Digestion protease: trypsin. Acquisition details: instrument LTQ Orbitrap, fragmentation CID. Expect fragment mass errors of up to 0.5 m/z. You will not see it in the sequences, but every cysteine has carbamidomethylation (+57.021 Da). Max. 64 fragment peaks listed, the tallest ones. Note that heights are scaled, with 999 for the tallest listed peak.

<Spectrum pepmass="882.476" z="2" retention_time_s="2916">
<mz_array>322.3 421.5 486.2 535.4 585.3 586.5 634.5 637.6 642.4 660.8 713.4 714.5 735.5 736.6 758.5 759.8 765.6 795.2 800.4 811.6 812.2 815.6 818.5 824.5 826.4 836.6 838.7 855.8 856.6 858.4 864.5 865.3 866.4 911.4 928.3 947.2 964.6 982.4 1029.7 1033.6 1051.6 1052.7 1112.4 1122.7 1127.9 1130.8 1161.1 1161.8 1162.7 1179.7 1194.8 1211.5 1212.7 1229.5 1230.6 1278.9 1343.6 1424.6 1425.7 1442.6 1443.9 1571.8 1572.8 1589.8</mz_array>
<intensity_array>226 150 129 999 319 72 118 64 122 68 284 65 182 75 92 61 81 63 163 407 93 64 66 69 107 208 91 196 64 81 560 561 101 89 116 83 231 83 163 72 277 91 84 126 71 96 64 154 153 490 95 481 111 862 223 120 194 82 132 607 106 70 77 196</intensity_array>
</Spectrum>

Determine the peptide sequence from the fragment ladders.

Neutral precursor mass: 1762.937 Da, from m/z 882.476 at charge 2+.

Start at 19.018 (water plus a proton) and follow the y series from the C-terminus:
y2 322.3: +303.3 = a gap that could be F + R, or M(+15.99) + R
y3 421.5: +99.2 = V
y4 535.4: +113.9 = N
y5 634.5: +99.1 = V
y6 735.5: +101.0 = T
y7 836.6: +101.1 = T
y8 964.6: +128.0 = K/Q
y9 1051.6: +87.0 = S
y10 1122.7: +71.1 = A
y11 1179.7: +57.0 = G
y12 1278.9: +99.2 = V
From the last y ion to the whole peptide (MH+): 485.0 = a gap (residues unknown)

b series (read from the N-terminus; start 1.007, a proton):
b ion 486.2: +485.2 = a gap (residues unknown)
b ion 585.3: +99.1 = V
b ion 642.4: +57.1 = G
b ion 713.4: +71.0 = A
b ion 800.4: +87.0 = S
b ion 1029.7: +229.3 = a gap that could be D + N, or K/Q + T
b ion 1130.8: +101.1 = T
b ion 1229.5: +98.7 = V
b ion 1343.6: +114.1 = N
b ion 1442.6: +99.0 = V
b ion 1589.8: +147.2 = F
Remaining mass between the last b ion and MH+ - H2O: 156.1 = R

Together the steps give (485.2 Da)VGAS(K/Q)TTVNVFR, with each open stretch written as its mass.

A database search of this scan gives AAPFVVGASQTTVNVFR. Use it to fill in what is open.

485.2 Da is AAPFV, whose residues add up to 485.264.
Total: 1762.937 Da calculated, 1762.937 Da from the precursor.

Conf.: 99%
Annotated peaks: y(2)+ (322.3) | y(3)+ (421.5) | y(4)+ (535.4) | y(5)+ (634.5) | y(6)+ (735.5) | y(7)+ (836.6) | y(8)+ (964.6) | y(9)+ (1051.6) | y(10)+ (1122.7) | y(11)+ (1179.7) | y(12)+ (1278.9) | y(15)++ (811.6) | b(5)+ (486.2) | b(6)+ (585.3) | b(7)+ (642.4) | b(8)+ (713.4) | b(9)+ (800.4) | b(11)+ (1029.7) | b(12)+ (1130.8) | b(13)+ (1229.5) | b(14)+ (1343.6) | b(15)+ (1442.6) | b(16)+ (1589.8) | y(7)-H2O+ (818.5) | y(9)-H2O+ (1033.6) | y(11)-H2O+ (1161.8) | b(10)-NH3+ (911.4) | b(15)-NH3+ (1425.7) | b(16)-H2O+ (1571.8) | b(16)-NH3+ (1572.8) | b(6)+ isotope (586.5) | b(8)+ isotope (714.5) | y(6)+ isotope (736.6) | y(9)+ isotope (1052.7) | b(13)+ isotope (1230.6)